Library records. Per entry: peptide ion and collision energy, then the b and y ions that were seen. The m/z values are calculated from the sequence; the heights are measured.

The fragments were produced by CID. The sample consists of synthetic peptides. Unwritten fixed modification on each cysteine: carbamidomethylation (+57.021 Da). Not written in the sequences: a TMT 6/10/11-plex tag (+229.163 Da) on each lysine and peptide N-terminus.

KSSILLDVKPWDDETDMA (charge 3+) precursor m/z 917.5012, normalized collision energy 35
381.250 Th, 20 b3++
437.792 Th, 31 b4++
494.334 Th, 51 b5++
550.876 Th, 61 b6++
587.428 Th, 20 b1
608.389 Th, 265 b7++
657.924 Th, 122 b8++
674.460 Th, 20 b2
681.240 Th, 10 y6
718.832 Th, 20 y10++
761.492 Th, 20 b3
768.366 Th, 20 y11++
796.267 Th, 10 y7
825.880 Th, 20 y12++
836.552 Th, 1000 b9++
874.576 Th, 92 b4
882.422 Th, 61 y13++
978.118 Th, 41 b11++
987.660 Th, 20 b5
1035.632 Th, 92 b12++
1079.399 Th, 163 y9
1093.145 Th, 41 b13++
1100.744 Th, 20 b6
1157.667 Th, 51 b14++
1208.191 Th, 31 b15++
1215.771 Th, 41 b7
1265.704 Th, 92 b16++
1314.840 Th, 10 b8
1436.656 Th, 20 y10
1535.725 Th, 20 y11
1650.752 Th, 10 y12

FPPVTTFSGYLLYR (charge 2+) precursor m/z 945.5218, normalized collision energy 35
338.182 Th, 10 y2
377.239 Th, 240 b1
474.291 Th, 20 b2
564.350 Th, 10 y4
670.413 Th, 50 b4
708.880 Th, 30 y12++
727.414 Th, 20 y5
757.406 Th, 1000 y13++
771.460 Th, 30 b5
784.435 Th, 30 y6
871.467 Th, 50 y7
872.508 Th, 50 b6
1018.536 Th, 60 y8
1019.576 Th, 30 b7
1119.583 Th, 70 y9
1163.630 Th, 10 b9
1220.631 Th, 140 y10
1319.699 Th, 30 y11
1326.693 Th, 10 b10
1416.752 Th, 90 y12
1439.777 Th, 20 b11
1513.805 Th, 660 y13
1552.861 Th, 10 b12
1715.925 Th, 10 b13

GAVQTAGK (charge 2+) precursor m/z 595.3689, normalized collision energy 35
287.192 Th, 220 b1
358.229 Th, 730 b2
376.276 Th, 330 y1
433.297 Th, 880 y2
452.277 Th, 30 y7++
457.297 Th, 910 b3
504.334 Th, 800 y3
585.356 Th, 1000 b4
605.382 Th, 680 y4
686.403 Th, 470 b5
733.441 Th, 760 y5
757.441 Th, 380 b6
814.462 Th, 200 b7
832.509 Th, 630 y6
903.546 Th, 220 y7

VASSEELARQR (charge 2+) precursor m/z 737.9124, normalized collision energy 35
303.178 Th, 154 y2
329.239 Th, 346 b1
400.276 Th, 231 b2
459.279 Th, 77 y3
487.308 Th, 308 b3
530.316 Th, 115 y4
538.278 Th, 77 y9++
573.797 Th, 154 y10++
574.340 Th, 192 b4
586.827 Th, 231 b9++
643.400 Th, 500 y5
650.857 Th, 1000 b10++
703.382 Th, 692 b5
772.442 Th, 385 y6
832.425 Th, 731 b6
901.485 Th, 77 y7
945.509 Th, 154 b7
988.517 Th, 115 y8
1016.546 Th, 231 b8
1075.549 Th, 115 y9
1146.586 Th, 192 y10
1172.647 Th, 192 b9
1300.706 Th, 461 b10

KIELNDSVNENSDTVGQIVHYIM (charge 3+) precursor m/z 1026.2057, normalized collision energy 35
415.281 Th, 59 b3++
471.823 Th, 59 b4++
528.845 Th, 88 b5++
530.286 Th, 59 y9++
563.265 Th, 176 y4
586.358 Th, 1000 b6++
587.428 Th, 206 b1
629.874 Th, 294 b7++
638.324 Th, 29 y11++
662.333 Th, 118 y5
679.408 Th, 323 b8++
681.840 Th, 29 y12++
700.512 Th, 265 b2
736.430 Th, 382 b9++
738.861 Th, 59 y13++
775.417 Th, 88 y6
800.951 Th, 676 b10++
803.383 Th, 59 y14++
829.555 Th, 147 b3
857.972 Th, 559 b11++
860.404 Th, 88 y15++
901.488 Th, 323 b12++
903.476 Th, 88 y7
909.938 Th, 88 y16++
942.639 Th, 206 b4
953.454 Th, 88 y17++
959.002 Th, 971 b13++
960.497 Th, 706 y8
1009.526 Th, 323 b14++
1010.968 Th, 147 y18++
1056.682 Th, 176 b5
1059.060 Th, 323 b15++
1059.566 Th, 441 y9
1087.571 Th, 88 b16++
1151.600 Th, 765 b17++
1160.613 Th, 147 y10
1171.709 Th, 235 b6
1189.052 Th, 59 y21++
1208.142 Th, 265 b18++
1245.594 Th, 29 y22++
1257.676 Th, 941 b19++
1258.741 Th, 382 b7
1275.640 Th, 118 y11
1326.206 Th, 88 b20++
1357.809 Th, 147 b8
1362.672 Th, 88 y12
1407.737 Th, 59 b21++
1464.279 Th, 29 b22++
1471.852 Th, 59 b9
1476.715 Th, 118 y13
1605.758 Th, 59 y14
1719.801 Th, 118 y15
1905.901 Th, 59 y17

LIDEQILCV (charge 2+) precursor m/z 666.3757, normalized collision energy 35
278.117 Th, 403 y2
343.254 Th, 45 b1
391.201 Th, 209 y3
456.338 Th, 30 b2
504.285 Th, 60 y4
571.365 Th, 15 b3
632.344 Th, 30 y5
700.408 Th, 30 b4
828.466 Th, 149 b5
876.413 Th, 15 y7
941.551 Th, 538 b6
1054.635 Th, 1000 b7

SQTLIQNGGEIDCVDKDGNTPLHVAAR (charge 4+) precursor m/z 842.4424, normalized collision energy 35
277.164 Th, 30 y5++
288.840 Th, 10 y8+++
317.202 Th, 50 b1
382.232 Th, 80 y7++
384.204 Th, 10 y11+++
416.262 Th, 120 y4
432.756 Th, 60 y8++
445.261 Th, 50 b2
489.778 Th, 20 y9++
503.290 Th, 140 y12+++
518.288 Th, 270 y10++
541.632 Th, 30 y13+++
546.308 Th, 180 b3
553.320 Th, 130 y5
574.655 Th, 40 y14+++
575.802 Th, 40 y11++
627.998 Th, 210 y15+++
659.393 Th, 670 b4
666.405 Th, 100 y6
704.035 Th, 190 y17+++
747.049 Th, 140 y18+++
754.431 Th, 260 y12++
763.457 Th, 480 y7
766.057 Th, 90 y19+++
772.477 Th, 950 b5
785.064 Th, 230 y20+++
811.944 Th, 310 y13++
861.478 Th, 140 y14++
864.505 Th, 160 y8
865.764 Th, 120 y22+++
900.535 Th, 380 b6
903.459 Th, 110 y23+++
941.494 Th, 410 y15++
974.836 Th, 30 y25+++
978.548 Th, 150 y9
984.503 Th, 110 b23+++
999.007 Th, 1000 y16++
1014.578 Th, 120 b7
1017.525 Th, 170 y26+++
1035.569 Th, 200 y10
1041.204 Th, 160 b25+++
1055.549 Th, 630 y17++
1064.884 Th, 130 b26+++
1071.600 Th, 90 b8
1109.083 Th, 50 b16++
1120.071 Th, 220 y18++
1128.621 Th, 70 b9
1148.581 Th, 390 y19++
1150.596 Th, 110 y11
1166.596 Th, 350 b17++
1177.092 Th, 620 y20++
1195.107 Th, 50 b18++
1234.114 Th, 660 y21++
1252.129 Th, 50 b19++
1257.664 Th, 200 b10
1298.143 Th, 80 y22++
1302.652 Th, 100 b20++
1354.685 Th, 20 y23++
1370.748 Th, 40 b11
1407.721 Th, 20 b22++
1485.775 Th, 50 b12
1507.854 Th, 20 y12
1525.780 Th, 40 y26++
1744.874 Th, 10 b14
1859.901 Th, 30 b15